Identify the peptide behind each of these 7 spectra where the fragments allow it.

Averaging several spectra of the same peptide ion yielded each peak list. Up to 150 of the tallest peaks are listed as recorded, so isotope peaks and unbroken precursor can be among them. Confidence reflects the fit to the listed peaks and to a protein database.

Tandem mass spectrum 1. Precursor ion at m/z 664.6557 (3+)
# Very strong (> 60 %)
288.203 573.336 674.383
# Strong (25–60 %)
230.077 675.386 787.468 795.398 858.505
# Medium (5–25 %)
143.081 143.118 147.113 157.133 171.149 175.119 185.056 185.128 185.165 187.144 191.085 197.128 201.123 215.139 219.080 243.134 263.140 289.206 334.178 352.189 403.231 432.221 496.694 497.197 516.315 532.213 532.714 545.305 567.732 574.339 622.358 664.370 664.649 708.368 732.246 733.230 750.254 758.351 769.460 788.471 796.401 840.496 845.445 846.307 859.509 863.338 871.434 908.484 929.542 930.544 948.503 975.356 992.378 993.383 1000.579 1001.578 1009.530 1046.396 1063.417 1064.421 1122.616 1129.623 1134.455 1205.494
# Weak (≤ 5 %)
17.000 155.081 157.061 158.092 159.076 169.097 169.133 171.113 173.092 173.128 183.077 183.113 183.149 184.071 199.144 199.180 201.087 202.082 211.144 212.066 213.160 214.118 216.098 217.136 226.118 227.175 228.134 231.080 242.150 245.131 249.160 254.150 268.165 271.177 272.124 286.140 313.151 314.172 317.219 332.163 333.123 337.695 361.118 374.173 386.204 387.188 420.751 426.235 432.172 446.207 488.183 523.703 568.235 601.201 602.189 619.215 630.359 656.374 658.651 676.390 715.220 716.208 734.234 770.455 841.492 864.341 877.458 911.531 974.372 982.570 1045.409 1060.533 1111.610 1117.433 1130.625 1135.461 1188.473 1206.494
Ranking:
  NN[+0.9840]MGNSMLEAAALTGLDLR: probable
  N[+0.9840]NMGNSMLEAAALTGLDLR: outside chance
The doubt is over which residue is modified.
Ion assignments, assuming the first: 143.081 = AA internal, 143.118 = GL-CO internal, 157.133 = AL-CO internal, 158.092 = y1-NH3, 159.076 = TG internal, 171.113 = GL internal, 173.092 = EA-CO internal, 175.119 = y1, 183.077 = EA-H2O internal, 185.128 = AL internal, 187.144 = LT-CO internal, 191.085 = SM-CO internal, 197.128 = LT-H2O internal, 201.087 = EA internal, 202.082 = a2, 212.066 = b2-H2O, 214.118 = AAA internal, 215.139 = LT internal, 217.136 = ML-CO internal, 219.080 = SM internal, 230.077 = b2, 231.080 = b2 13C, 243.134 = LE internal, 245.131 = ML internal, 271.177 = y2-NH3, 272.124 = EAA internal, 286.140 = GLD internal, 288.203 = y2, 289.206 = y2 13C, 314.172 = LEA internal, 332.163 = SML internal, 333.123 = a3, 337.695 = y6(2+), 361.118 = b3, 374.173 = MLE internal, 386.204 = y3-NH3, 387.188 = TGLD internal, 403.231 = y3, 420.751 = y8-H2O(2+), 446.207 = NSML internal, 516.315 = y4, 573.336 = y5, 574.339 = y5 13C, 601.201 = b6-H2O, 602.189 = b6-NH3, 619.215 = b6, 656.374 = y6-H2O, 658.651 = precursor-H2O(3+), 664.649 = precursor(3+), 674.383 = y6, 675.386 = y6 13C, 676.390 = y6 13C2, 732.246 = b7-H2O, 733.230 = b7-NH3, 734.234 = b7-NH3 13C, 750.254 = b7, 769.460 = y7-H2O, 770.455 = y7-H2O 13C, 787.468 = y7, 788.471 = y7 13C, 840.496 = y8-H2O, 841.492 = y8-H2O 13C, 846.307 = b8-NH3, 858.505 = y8, 859.509 = y8 13C, 863.338 = b8, 864.341 = b8 13C, 911.531 = y9-H2O, 929.542 = y9, 930.544 = y9 13C, 974.372 = b9-H2O, 975.356 = b9-NH3, 982.570 = y10-H2O, 992.378 = b9, 993.383 = b9 13C, 1000.579 = y10, 1001.578 = y10 13C, 1045.409 = b10-H2O, 1046.396 = b10-NH3, 1063.417 = b10, 1064.421 = b10 13C, 1111.610 = y11-H2O, 1117.433 = b11-NH3, 1129.623 = y11, 1130.625 = y11 13C, 1134.455 = b11, 1135.461 = b11 13C, 1188.473 = b12-NH3, 1205.494 = b12, 1206.494 = b12 13C

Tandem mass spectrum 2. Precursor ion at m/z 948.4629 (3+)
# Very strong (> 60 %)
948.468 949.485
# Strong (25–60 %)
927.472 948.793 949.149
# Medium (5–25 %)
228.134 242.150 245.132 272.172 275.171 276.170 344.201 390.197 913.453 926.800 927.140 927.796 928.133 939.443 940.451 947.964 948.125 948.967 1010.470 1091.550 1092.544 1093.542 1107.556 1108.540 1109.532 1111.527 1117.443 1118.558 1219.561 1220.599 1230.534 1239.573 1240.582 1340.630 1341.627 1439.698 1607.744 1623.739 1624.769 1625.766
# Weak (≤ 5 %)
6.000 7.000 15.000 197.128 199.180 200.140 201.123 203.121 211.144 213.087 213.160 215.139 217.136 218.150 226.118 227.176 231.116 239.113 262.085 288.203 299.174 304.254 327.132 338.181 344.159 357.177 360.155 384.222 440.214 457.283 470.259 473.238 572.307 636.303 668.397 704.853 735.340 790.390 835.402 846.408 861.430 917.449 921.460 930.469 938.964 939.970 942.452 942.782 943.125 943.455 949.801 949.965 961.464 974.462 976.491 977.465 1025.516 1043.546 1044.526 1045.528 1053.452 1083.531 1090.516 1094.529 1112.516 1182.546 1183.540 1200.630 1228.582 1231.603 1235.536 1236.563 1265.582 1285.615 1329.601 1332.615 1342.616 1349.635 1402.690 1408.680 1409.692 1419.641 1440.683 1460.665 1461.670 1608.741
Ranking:
  NMFIRPSDEELAGFKPDFIVM[+15.9949]N[+0.9840]GAK: probable
Ion assignments: 200.140 = y2-H2O, 201.123 = y2-NH3, 218.150 = y2, 242.150 = LAG internal, 275.171 = y3, 360.155 = PDF internal, 390.197 = y4, 440.214 = y8-NH3(2+), 473.238 = y5-CH4SO, 572.307 = y6-CH4SO, 636.303 = y6, 846.408 = b7, 927.140 = precursor-CH4SO(3+), 927.472 = precursor-CH4SO(3+) 13C, 927.796 = precursor-CH4SO(3+) 13C2, 928.133 = precursor-CH4SO(3+) 13C3, 942.452 = precursor-H2O(3+), 942.782 = precursor-H2O(3+) 13C, 943.125 = precursor-H2O(3+) 13C2, 943.455 = precursor-H2O(3+) 13C3, 948.468 = precursor(3+), 948.793 = precursor(3+) 13C, 961.464 = b8, 974.462 = b17(2+), 1044.526 = y10-CH4SO, 1045.528 = y10-CH4SO 13C, 1090.516 = b9, 1091.550 = y20(2+), 1108.540 = y10, 1109.532 = y10 13C, 1219.561 = b10, 1332.615 = b11, 1340.630 = b24-NH3(2+), 1440.683 = y13, 1460.665 = b13, 1461.670 = b13 13C, 1607.744 = b14, 1608.741 = b14 13C

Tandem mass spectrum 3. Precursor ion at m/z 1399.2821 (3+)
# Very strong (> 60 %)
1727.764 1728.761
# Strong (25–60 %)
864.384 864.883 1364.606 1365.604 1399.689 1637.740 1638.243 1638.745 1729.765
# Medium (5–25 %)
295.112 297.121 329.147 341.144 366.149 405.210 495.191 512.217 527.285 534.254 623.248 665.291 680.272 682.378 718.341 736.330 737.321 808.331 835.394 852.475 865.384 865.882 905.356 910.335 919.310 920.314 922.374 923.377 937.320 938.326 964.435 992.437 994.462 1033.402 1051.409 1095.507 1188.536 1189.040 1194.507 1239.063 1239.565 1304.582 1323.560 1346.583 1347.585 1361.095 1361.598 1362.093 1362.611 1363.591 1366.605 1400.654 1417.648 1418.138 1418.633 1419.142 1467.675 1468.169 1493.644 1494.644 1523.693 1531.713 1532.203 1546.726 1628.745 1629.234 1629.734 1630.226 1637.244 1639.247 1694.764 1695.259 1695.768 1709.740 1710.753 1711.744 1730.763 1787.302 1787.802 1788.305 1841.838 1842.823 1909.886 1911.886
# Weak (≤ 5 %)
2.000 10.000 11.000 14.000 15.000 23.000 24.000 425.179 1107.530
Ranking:
  MYAEQGGANPDQVLNMTWN[+0.9840]YAIPHEPSSEEVAMESNGK: secure
Ion assignments: 295.112 = b2, 329.147 = AEQ internal, 341.144 = PDQ internal, 366.149 = b3, 405.210 = y4, 495.191 = b4, 534.254 = y5, 623.248 = b5, 665.291 = y6, 680.272 = b6, 736.330 = y7, 737.321 = y7 13C, 808.331 = b8, 835.394 = y8, 864.384 = y16(2+), 864.883 = y16(2+) 13C, 865.384 = y16(2+) 13C2, 865.882 = y16(2+) 13C3, 905.356 = b9-NH3, 922.374 = b9, 923.377 = b9 13C, 964.435 = y9, 1188.536 = y21(2+), 1189.040 = y21(2+) 13C, 1239.063 = y22(2+), 1239.565 = y22(2+) 13C, 1304.582 = y23(2+), 1346.583 = y13-H2O, 1347.585 = y13-H2O 13C, 1361.598 = b13, 1362.611 = b13 13C, 1364.606 = y13, 1365.604 = y13 13C, 1366.605 = y13 13C2, 1418.138 = y25(2+), 1418.633 = y25(2+) 13C, 1419.142 = y25(2+) 13C2, 1467.675 = y26(2+), 1468.169 = y26(2+) 13C, 1493.644 = y14, 1494.644 = y14 13C, 1531.713 = y27(2+), 1532.203 = y27(2+) 13C, 1628.745 = y29-H2O(2+), 1629.234 = y29-H2O(2+) 13C, 1629.734 = y29-H2O(2+) 13C2, 1630.226 = y29-H2O(2+) 13C3, 1637.740 = y29(2+), 1638.243 = y29(2+) 13C, 1638.745 = y29(2+) 13C2, 1639.247 = y29(2+) 13C3, 1694.764 = y30(2+), 1695.259 = y30(2+) 13C, 1695.768 = y30(2+) 13C2, 1709.740 = y16-H2O, 1710.753 = y16-H2O 13C, 1711.744 = y16-H2O 13C2, 1727.764 = y16, 1728.761 = y16 13C, 1729.765 = y16 13C2, 1730.763 = y16 13C3, 1787.302 = y33(2+), 1787.802 = y33(2+) 13C, 1788.305 = y33(2+) 13C2, 1911.886 = y18

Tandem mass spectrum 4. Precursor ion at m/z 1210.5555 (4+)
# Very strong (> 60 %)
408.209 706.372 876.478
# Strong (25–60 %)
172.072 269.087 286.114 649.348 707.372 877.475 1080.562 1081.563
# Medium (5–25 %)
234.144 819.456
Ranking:
  NGNPSGEGFTSGVTNN[+0.9840]GRDALRQN[+0.9840]GDGVGGSITYDYEGFGIGGAISSSK: uncertain
  NGNPSGEGFTSGVTN[+0.9840]NGRDALRQN[+0.9840]GDGVGGSITYDYEGFGIGGAISSSK: outside chance
  NGNPSGEGFTSGVTN[+0.9840]N[+0.9840]GRDALRQNGDGVGGSITYDYEGFGIGGAISSSK: outside chance
The doubt is over which residue is modified.
Ion assignments, assuming the first: 172.072 = b2, 234.144 = y2, 269.087 = b3-NH3, 286.114 = b3, 408.209 = y4, 649.348 = y7, 706.372 = y8, 707.372 = y8 13C, 819.456 = y9, 876.478 = y10, 877.475 = y10 13C, 1080.562 = y12, 1081.563 = y12 13C

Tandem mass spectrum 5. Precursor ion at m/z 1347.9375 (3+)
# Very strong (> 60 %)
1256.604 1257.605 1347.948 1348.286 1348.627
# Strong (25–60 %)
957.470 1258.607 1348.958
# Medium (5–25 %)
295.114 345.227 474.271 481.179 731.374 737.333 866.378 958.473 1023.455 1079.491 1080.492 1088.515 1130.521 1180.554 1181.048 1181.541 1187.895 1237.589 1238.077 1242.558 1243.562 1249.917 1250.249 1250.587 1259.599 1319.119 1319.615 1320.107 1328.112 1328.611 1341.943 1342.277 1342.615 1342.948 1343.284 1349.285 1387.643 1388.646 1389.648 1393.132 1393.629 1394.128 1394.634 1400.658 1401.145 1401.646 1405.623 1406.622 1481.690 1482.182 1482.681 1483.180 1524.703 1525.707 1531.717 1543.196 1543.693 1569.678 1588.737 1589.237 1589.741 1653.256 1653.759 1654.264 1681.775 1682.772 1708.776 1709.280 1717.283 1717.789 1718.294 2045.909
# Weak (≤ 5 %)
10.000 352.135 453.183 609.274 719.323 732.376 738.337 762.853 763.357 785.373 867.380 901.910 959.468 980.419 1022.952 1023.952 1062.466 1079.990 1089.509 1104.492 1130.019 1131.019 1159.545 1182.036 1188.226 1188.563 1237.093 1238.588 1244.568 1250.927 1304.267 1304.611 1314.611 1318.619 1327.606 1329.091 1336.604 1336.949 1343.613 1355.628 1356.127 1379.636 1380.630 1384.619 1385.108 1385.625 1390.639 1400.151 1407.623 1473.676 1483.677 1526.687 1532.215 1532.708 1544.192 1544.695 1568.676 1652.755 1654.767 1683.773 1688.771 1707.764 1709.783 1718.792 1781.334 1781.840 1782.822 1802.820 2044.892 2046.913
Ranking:
  MYGEKQENVYYYITTLNEN[+0.9840]YHMPAMPEGAEEGIR: probable
  MYGEKQENVYYYITTLN[+0.9840]ENYHMPAMPEGAEEGIR: outside chance
The doubt is over which residue is modified.
Ion assignments, assuming the first: 295.114 = b2, 345.227 = y3, 352.135 = b3, 453.183 = a4, 474.271 = y4, 481.179 = b4, 609.274 = b5, 719.323 = b6-H2O, 731.374 = y7, 732.376 = y7 13C, 737.333 = b6, 738.337 = b6 13C, 762.853 = y14(2+), 763.357 = y14(2+) 13C, 866.378 = b7, 867.380 = b7 13C, 901.910 = y16(2+), 957.470 = y9, 958.473 = y9 13C, 959.468 = y9 13C2, 980.419 = b8, 1023.455 = y18(2+), 1023.952 = y18(2+) 13C, 1062.466 = b9-NH3, 1079.491 = b9, 1080.492 = b9 13C, 1088.515 = y10, 1089.509 = y10 13C, 1130.521 = y20(2+), 1131.019 = y20(2+) 13C, 1159.545 = y11, 1181.048 = y21(2+), 1181.541 = y21(2+) 13C, 1182.036 = y21(2+) 13C2, 1237.589 = y22(2+), 1238.077 = y22(2+) 13C, 1238.588 = y22(2+) 13C2, 1242.558 = b10, 1243.562 = b10 13C, 1244.568 = b10 13C2, 1249.917 = y32(3+), 1250.249 = y32(3+) 13C, 1250.587 = y32(3+) 13C2, 1250.927 = y32(3+) 13C3, 1256.604 = y12, 1257.605 = y12 13C, 1258.607 = y12 13C2, 1259.599 = y12 13C3, 1304.267 = y33(3+), 1304.611 = y33(3+) 13C, 1319.119 = y23(2+), 1319.615 = y23(2+) 13C, 1320.107 = y23(2+) 13C2, 1328.112 = b21(2+), 1328.611 = b21(2+) 13C, 1329.091 = b21(2+) 13C2, 1341.943 = precursor-H2O(3+), 1342.277 = precursor-NH3(3+), 1342.615 = precursor-NH3(3+) 13C, 1342.948 = precursor-NH3(3+) 13C2, 1343.284 = precursor-NH3(3+) 13C3, 1347.948 = precursor(3+), 1348.286 = precursor(3+) 13C, 1348.627 = precursor(3+) 13C2, 1348.958 = precursor(3+) 13C3, 1384.619 = b22-H2O(2+), 1385.108 = b22-H2O(2+) 13C, 1385.625 = b22-H2O(2+) 13C2, 1387.643 = y13, 1388.646 = y13 13C, 1389.648 = y13 13C2, 1390.639 = y13 13C3, 1393.629 = b22(2+), 1394.128 = b22(2+) 13C, 1394.634 = b22(2+) 13C2, 1400.658 = y24(2+), 1401.145 = y24(2+) 13C, 1401.646 = y24(2+) 13C2, 1405.623 = b11, 1406.622 = b11 13C, 1407.623 = b11 13C2, 1473.676 = y25-NH3(2+), 1482.182 = y25(2+), 1482.681 = y25(2+) 13C, 1483.180 = y25(2+) 13C2, 1483.677 = y25(2+) 13C3, 1524.703 = y14, 1525.707 = y14 13C, 1526.687 = y14 13C2, 1531.717 = y26(2+), 1532.215 = y26(2+) 13C, 1532.708 = y26(2+) 13C2, 1543.196 = b25(2+), 1543.693 = b25(2+) 13C, 1544.192 = b25(2+) 13C2, 1544.695 = b25(2+) 13C3, 1568.676 = b12, 1569.678 = b12 13C, 1588.737 = y27(2+), 1589.237 = y27(2+) 13C, 1589.741 = y27(2+) 13C2, 1653.256 = y28(2+), 1653.759 = a13, 1654.767 = a13 13C, 1681.775 = b13, 1682.772 = b13 13C, 1683.773 = b13 13C2, 1708.776 = y29-NH3(2+), 1709.280 = y29-NH3(2+) 13C, 1709.783 = y29-NH3(2+) 13C2, 1717.283 = y29(2+), 1717.789 = y29(2+) 13C, 1718.294 = y29(2+) 13C2, 1718.792 = y29(2+) 13C3, 1781.334 = y30(2+), 1781.840 = y30(2+) 13C, 1802.820 = y16, 2045.909 = y18, 2046.913 = y18 13C

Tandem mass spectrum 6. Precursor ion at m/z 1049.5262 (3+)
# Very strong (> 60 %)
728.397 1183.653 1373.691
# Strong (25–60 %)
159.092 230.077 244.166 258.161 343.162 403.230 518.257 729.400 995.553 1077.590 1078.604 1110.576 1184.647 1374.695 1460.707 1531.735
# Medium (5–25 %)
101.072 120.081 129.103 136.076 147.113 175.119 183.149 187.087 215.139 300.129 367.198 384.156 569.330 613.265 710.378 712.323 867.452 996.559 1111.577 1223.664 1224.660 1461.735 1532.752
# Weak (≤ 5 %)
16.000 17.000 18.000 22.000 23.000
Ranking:
  NGQYDNTIILFTSDNGAVIDGPLPLN[+0.9840]GAQK: probable
Ion assignments: 101.072 = Imm-Q, 120.081 = Imm-F, 129.103 = y1-H2O, 136.076 = Imm-Y, 147.113 = y1, 300.129 = b3, 403.230 = y4, 518.257 = y5, 728.397 = y7, 729.400 = y7 13C, 995.553 = y10, 996.559 = y10 13C, 1110.576 = y11, 1111.577 = y11 13C, 1223.664 = y12, 1224.660 = y12 13C

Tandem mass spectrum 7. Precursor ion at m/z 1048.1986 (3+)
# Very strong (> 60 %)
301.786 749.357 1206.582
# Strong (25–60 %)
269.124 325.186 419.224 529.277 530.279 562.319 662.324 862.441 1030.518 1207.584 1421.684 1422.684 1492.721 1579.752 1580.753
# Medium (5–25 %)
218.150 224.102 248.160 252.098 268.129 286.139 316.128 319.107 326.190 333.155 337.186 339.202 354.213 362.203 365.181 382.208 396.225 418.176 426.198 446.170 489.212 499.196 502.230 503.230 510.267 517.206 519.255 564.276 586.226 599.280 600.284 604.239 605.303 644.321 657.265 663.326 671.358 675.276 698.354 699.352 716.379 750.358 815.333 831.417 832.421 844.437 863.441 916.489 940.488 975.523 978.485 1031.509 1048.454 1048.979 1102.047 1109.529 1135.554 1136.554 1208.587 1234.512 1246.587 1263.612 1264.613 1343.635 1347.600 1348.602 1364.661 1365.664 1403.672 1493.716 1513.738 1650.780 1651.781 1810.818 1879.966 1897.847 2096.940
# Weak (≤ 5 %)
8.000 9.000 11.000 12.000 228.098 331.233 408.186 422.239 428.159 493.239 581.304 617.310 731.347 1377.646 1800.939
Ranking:
  NGPLQAM[+15.9949]LVAHDGPVLGLHPMFGPDSGSLAK: secure
Ion assignments: 218.150 = y2, 252.098 = b3-NH3, 269.124 = b3, 331.233 = y3, 339.202 = PLQ internal, 354.213 = a4, 365.181 = b4-NH3, 382.208 = b4, 396.225 = GPLQ internal, 493.239 = b5-NH3, 510.267 = b5, 562.319 = y6, 564.276 = b6-NH3, 581.304 = b6, 831.417 = y9, 832.421 = y9 13C, 940.488 = b9, 978.485 = y10, 1102.047 = y22(2+), 1109.529 = y11, 1206.582 = y12, 1207.584 = y12 13C, 1208.587 = y12 13C2, 1246.587 = b12-NH3, 1263.612 = b12, 1264.613 = b12 13C, 1343.635 = y13, 1513.738 = y15, 1879.966 = y19

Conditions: The sample was obtained from Escherichia coli. The fragments were produced by HCD.